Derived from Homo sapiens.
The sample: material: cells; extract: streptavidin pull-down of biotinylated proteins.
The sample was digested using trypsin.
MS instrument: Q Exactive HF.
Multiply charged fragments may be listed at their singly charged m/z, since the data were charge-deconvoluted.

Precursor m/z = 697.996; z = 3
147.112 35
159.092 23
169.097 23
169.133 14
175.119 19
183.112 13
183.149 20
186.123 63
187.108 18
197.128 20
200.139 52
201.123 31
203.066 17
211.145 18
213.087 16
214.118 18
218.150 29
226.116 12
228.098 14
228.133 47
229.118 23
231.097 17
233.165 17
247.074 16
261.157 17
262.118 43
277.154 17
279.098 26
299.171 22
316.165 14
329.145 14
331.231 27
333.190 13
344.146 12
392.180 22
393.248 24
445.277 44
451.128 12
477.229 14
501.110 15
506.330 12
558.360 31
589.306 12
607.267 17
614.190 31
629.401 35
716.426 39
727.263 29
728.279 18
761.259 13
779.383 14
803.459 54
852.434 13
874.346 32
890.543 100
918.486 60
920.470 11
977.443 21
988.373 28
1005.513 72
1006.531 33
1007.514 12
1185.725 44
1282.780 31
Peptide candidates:
1. IC(+119.00)DYLFNVSDSSALNLAK 85%
Chemical formula: C90H142N22O31S2; Theoretical neutral mass: 2090.9653 Da; Source protein: Double-stranded RNA-specific adenosine deaminase (ADAR, P55265); Position in protein: 303-320; Neutral mass: 2090.966 Da; Order not shown by the fragments: I1-D3, L5-F6
What each peak is: y1+ = 147.112, y2-H2O+ = 200.139, y2-NH3+ = 201.123, y2+ = 218.150, int. ALN = 299.171, y3+ = 331.231, int. DYL = 392.180, y4+ = 445.277, b3+ = 451.128, int. C(+119.00)DY = 501.110, y5+ = 558.360, b4+ = 614.190, y6+ = 629.401, y7+ = 716.426, y8+ = 803.459, b6+ = 874.346, y9+ = 918.486, b7+ = 988.373, y10+ = 1005.513